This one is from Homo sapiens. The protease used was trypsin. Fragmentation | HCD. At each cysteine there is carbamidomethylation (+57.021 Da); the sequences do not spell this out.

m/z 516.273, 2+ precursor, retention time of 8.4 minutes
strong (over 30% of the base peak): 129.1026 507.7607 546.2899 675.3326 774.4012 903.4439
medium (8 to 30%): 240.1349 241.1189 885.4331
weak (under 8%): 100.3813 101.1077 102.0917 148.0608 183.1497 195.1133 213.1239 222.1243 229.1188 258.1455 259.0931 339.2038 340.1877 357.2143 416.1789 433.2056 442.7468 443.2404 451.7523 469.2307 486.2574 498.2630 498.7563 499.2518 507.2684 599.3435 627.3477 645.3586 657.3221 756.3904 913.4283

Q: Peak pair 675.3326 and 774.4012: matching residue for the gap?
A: The step is 99.0686; valine (V) has residue mass 99.0684 and matches it.

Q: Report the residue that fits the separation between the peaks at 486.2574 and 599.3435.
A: Between the peaks lies a gap of 113.0861, matching leucine or isoleucine (L/I), for which the residue mass is 113.0841.

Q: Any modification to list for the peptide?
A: No reportable modification.

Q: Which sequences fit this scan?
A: KEVEIREE, 0.99

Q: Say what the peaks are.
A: a1 (101.1077) | y1 (148.0608) | internal EV (229.1188) | b2-18 (240.1349) | b2-17 (241.1189) | b2 (258.1455) | y2-18 (259.0931) | b3-18 (339.2038) | b3-17 (340.1877) | b3 (357.2143) | y3-17 (416.1789) | y3 (433.2056) | b7^2+ (442.7468) | b4-17 (469.2307) | b4 (486.2574) | prec-18^2+ (507.2684) | prec-17^2+ (507.7607) | y4 (546.2899) | b5 (599.3435) | y5-18 (657.3221) | y5 (675.3326) | y6-18 (756.3904) | y6 (774.4012) | y7-18 (885.4331) | y7 (903.4439)

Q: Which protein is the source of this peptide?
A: Mannosyl-oligosaccharide 1,2-alpha-mannosidase IA (MAN1A1, P33908), residues 646 to 653.

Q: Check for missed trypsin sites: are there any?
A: Cleavage did not occur after K1 and R6; the total is 2.

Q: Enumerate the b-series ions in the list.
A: b2, b3, b4, b5 and b7.